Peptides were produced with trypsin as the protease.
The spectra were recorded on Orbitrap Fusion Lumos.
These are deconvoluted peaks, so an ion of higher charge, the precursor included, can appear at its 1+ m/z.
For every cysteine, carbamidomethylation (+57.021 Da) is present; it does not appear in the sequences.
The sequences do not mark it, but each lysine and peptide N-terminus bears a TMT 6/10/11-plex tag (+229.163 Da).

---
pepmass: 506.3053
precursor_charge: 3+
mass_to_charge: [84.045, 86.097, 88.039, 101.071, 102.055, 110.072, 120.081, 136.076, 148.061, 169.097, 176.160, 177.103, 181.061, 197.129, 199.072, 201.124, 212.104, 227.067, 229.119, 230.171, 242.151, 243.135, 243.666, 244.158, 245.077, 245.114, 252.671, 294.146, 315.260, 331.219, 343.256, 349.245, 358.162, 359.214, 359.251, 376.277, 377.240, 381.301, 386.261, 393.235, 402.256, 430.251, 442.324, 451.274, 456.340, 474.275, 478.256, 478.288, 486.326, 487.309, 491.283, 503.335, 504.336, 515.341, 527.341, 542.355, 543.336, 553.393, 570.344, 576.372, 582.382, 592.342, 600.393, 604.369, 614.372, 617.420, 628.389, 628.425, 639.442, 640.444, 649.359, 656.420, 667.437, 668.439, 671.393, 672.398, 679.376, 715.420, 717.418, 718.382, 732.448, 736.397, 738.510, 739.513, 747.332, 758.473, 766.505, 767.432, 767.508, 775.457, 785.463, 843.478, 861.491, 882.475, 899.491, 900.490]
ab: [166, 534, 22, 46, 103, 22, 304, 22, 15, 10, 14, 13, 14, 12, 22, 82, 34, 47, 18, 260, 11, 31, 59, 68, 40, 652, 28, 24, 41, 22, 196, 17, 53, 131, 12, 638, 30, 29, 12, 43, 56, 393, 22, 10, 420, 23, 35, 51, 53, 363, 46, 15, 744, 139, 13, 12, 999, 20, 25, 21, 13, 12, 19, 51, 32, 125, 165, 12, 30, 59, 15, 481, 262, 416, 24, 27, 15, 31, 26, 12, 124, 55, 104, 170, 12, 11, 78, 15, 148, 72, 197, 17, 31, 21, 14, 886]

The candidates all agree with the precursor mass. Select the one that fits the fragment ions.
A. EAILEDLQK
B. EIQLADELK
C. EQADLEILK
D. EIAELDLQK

Option: A; peptide: EAILEDLQK. b and y ions matched in the spectrum: 12 for A, 3 for B, 2 for C and 9 for D.

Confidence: 0.99
Explained peaks: 84.045 -> Imm-E-H2O, 86.097 -> Imm-L/I, 88.039 -> Imm-D, 101.071 -> Imm-Q, 102.055 -> Imm-E, 201.124 -> internal-DL-CO, 227.067 -> internal-ED-H2O, 229.119 -> internal-DL, 230.171 -> tag ion, 242.151 -> internal-LQ, 243.135 -> internal-LE, 244.158 -> y2-NH3++, 245.077 -> internal-ED, 252.671 -> y2++, 331.219 -> a1, 358.162 -> internal-LED, 359.214 -> b1, 359.251 -> y1-NH3, 376.277 -> y1, 402.256 -> a2, 430.251 -> b2, 486.326 -> y2-H2O, 487.309 -> y2-NH3, 504.336 -> y2, 515.341 -> a3, 543.336 -> b3, 600.393 -> y3-NH3, 617.420 -> y3, 628.425 -> a4, 656.420 -> b4, 715.420 -> y4-NH3, 732.448 -> y4, 785.463 -> b5, 843.478 -> y5-H2O, 861.491 -> y5, 882.475 -> b6-H2O, 900.490 -> b6